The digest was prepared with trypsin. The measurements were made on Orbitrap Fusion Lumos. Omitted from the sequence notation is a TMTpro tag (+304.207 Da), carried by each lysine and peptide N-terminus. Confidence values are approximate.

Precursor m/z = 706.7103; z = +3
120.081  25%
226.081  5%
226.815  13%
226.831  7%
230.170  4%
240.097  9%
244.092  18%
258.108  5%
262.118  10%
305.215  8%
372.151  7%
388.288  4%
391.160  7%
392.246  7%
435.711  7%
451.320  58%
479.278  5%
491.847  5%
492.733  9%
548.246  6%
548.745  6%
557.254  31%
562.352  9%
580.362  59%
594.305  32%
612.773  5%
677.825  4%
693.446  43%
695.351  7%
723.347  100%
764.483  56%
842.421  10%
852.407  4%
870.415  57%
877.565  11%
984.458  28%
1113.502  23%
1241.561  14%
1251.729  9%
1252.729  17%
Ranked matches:
1. SSDEFNEQIALEK [0.99]
Mods: only the fixed ones; Cleavages seen: 12 of 12; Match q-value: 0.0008; Protein match: Uncharacterized protein (Bd3697, Q6MH60); Position in protein: 33-45; Observed mass: 2117.109 Da
What each peak is:
* 120.08 = F immonium
* 226.08 = internal-NE-H2O
* 240.10 = internal-EQ-H2O
* 244.09 = internal-NE
* 258.11 = internal-EQ
* 262.12 = internal-FN
* 305.22 = intact tag
* 372.15 = internal-NEQ
* 391.16 = internal-EFN
* 392.25 = b1
* 451.32 = y1
* 479.28 = b2
* 562.35 = y2-H2O
* 580.36 = y2
* 594.31 = b3
* 693.45 = y3
* 695.35 = a4
* 723.35 = b4
* 764.48 = y4
* 842.42 = a5
* 852.41 = b5-H2O
* 870.42 = b5
* 877.57 = y5
* 984.46 = b6
* 1113.50 = b7
* 1241.56 = b8